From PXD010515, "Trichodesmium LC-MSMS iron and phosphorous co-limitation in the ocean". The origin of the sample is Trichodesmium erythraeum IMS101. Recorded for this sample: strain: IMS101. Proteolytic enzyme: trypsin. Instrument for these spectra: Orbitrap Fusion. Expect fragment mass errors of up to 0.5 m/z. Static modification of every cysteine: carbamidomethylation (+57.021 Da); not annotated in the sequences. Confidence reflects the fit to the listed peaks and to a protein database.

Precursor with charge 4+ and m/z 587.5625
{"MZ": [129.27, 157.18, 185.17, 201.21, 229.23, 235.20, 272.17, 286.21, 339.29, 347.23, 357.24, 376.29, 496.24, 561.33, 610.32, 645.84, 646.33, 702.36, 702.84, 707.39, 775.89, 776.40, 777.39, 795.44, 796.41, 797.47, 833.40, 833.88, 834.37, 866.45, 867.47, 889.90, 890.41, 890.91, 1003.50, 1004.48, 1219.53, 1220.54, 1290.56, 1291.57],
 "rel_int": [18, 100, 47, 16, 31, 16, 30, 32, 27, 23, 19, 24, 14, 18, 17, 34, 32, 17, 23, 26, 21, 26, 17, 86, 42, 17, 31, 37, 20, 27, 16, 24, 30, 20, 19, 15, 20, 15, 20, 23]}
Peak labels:
347.23 y3
561.33 y5
795.44 y7
866.45 y8
1003.50 y9
1219.53 y11
610.32 y11(2+)
1290.56 y12
645.84 y12(2+)
702.84 y13(2+)
776.40 y14(2+)
833.88 y15(2+)
890.41 y16(2+)
185.17 b2
157.18 a2
796.41 y7 iso1
867.47 y8 iso1
1004.48 y9 iso1
1220.54 y11 iso1
Assignment: ALLDGVIDFIATDHAPHTLAEK (confident)
Modifications: none
Molecular formula: C106H167N27O33
Monoisotopic mass: 2346.2220 Da
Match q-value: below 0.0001
From protein: Dihydroorotase, multifunctional complex type (Tery_2177, Q113B6)
Residues whose order the peaks leave open: A1-L2, L3-V6, T12-D13, P16-H17, T18-L19, A20-K22